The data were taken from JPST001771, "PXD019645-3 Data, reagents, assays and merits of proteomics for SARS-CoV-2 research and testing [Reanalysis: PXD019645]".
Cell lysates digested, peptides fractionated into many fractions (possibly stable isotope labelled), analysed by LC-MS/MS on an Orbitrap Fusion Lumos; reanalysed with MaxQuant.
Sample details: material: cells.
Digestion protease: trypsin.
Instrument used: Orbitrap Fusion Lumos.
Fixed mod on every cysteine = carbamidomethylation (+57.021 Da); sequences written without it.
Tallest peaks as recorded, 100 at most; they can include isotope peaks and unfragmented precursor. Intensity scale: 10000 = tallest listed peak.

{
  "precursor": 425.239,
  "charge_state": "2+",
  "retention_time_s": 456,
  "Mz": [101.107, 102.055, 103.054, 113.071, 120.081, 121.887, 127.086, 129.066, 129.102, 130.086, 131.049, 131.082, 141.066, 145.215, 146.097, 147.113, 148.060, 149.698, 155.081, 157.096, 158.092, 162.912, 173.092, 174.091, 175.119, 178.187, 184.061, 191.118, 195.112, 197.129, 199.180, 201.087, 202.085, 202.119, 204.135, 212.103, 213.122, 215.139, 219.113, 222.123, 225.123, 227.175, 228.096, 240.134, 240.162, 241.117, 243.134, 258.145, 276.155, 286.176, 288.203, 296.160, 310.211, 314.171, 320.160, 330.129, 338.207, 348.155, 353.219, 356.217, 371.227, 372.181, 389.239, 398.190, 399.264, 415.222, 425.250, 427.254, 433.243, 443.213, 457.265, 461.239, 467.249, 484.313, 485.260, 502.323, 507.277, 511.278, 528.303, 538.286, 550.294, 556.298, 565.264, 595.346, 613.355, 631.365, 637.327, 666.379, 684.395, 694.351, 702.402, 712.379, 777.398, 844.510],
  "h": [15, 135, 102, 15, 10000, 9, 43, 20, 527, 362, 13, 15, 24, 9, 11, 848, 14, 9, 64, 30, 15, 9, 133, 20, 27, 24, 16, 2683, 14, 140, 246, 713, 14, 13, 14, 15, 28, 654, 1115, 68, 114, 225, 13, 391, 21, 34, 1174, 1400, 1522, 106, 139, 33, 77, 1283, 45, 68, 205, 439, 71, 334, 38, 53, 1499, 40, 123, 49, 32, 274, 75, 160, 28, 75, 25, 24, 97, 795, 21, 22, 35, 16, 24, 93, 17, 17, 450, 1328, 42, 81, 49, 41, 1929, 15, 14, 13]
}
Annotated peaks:
147.113,y1 +K
276.155,y2 +E
389.239,y3 +I
502.323,y4 +I
631.365,y5 +E
702.402,y6 +A
219.113,b2 +FA
348.155,b3 +E
461.239,b4 +I
129.102,y1-H2O
130.086,y1-NH3
258.145,y2-H2O
371.227,y3-H2O
484.313,y4-H2O
613.355,y5-H2O
684.395,y6-H2O
191.118,a2
320.160,a3
433.243,a4
173.092,int AE-CO
199.180,int II-CO
201.087,int AE
215.139,int EI-CO
225.123,int EI-H2O
227.175,int II
243.134,int EI
296.160,int AEI-H2O
314.171,int AEI
338.207,int EII-H2O
356.217,int EII
427.254,int AEII
485.260,int EIIE
101.107,Imm-K
102.055,Imm-E
120.081,Imm-F
Best hit: FAEIIEK (confidence 99%)
Molecular formula: C40H64N8O12 | Share of listed intensity explained: 92% | Measured neutral mass: 848.463 Da